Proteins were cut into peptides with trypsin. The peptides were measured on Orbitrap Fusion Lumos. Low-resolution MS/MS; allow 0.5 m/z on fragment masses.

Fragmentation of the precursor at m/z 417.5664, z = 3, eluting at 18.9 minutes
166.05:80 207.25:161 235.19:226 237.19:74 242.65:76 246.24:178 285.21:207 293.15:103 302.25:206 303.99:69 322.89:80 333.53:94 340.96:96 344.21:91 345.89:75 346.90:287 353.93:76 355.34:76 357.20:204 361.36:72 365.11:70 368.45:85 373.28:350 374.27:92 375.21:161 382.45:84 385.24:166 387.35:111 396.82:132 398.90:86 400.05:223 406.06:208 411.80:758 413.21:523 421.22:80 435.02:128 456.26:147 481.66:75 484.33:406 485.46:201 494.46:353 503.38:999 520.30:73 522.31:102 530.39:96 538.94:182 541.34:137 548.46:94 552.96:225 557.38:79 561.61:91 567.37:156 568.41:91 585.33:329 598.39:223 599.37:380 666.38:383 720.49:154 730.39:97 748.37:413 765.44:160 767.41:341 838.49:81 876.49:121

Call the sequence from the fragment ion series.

Charge 3+ and m/z 417.5664 put the neutral mass of the precursor at 1249.677 Da.

Here is the y series, read from the C-terminus and starting from water plus a proton (19.018):
y2 246.24: +227.22 = a gap that could be A + R, or K/Q + V, or L/I + N
y3 375.21: +128.97 = E
y4 503.38: +128.17 = K/Q
y5 666.38: +163.00 = Y
y6 767.41: +101.03 = T
y7 838.49: +71.08 = A
Last y -> MH+ (whole peptide): 412.19 = an open gap

Reading the b ions from the N-terminus, with a proton (1.007) as the start:
b2 285.21: +284.20 = a gap that could be F + H, or H + M(+15.99), or K/Q + R
b3 413.21: +128.00 = K/Q
b5 585.33: +172.12 = a gap that could be A + T, or D + G
b6 748.37: +163.04 = Y
b7 876.49: +128.12 = K/Q
From the last b ion to the whole peptide (MH+ - H2O): 356.18 = an open gap

So far the sequence reads {284.20}(K/Q)ATY(K/Q)E{227.22}, with masses in place of the unread parts.

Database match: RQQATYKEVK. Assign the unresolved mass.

RQ accounts for the 284.20 gap (calc. 284.160).
VK accounts for the 227.22 gap (calc. 227.163).
Whole peptide: calculated 1249.678 Da, measured 1249.677.

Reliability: 99%
Labelled peaks: b_3++ 207.25, b_4++ 242.65, y_2 246.24, b_2 285.21, b_5++ or b_7+++ 293.15, y_3-H2O 357.20, y_3 375.21, a_3 385.24, parent-H2O+++ 411.80, b_3 413.21, a_4 456.26, b_8-H2O++ 494.46, y_4 503.38, b_9++ 552.96, b_5 585.33, y_5 666.38, b_6-H2O 730.39, b_6 748.37, y_6 767.41, y_7 838.49, b_7 876.49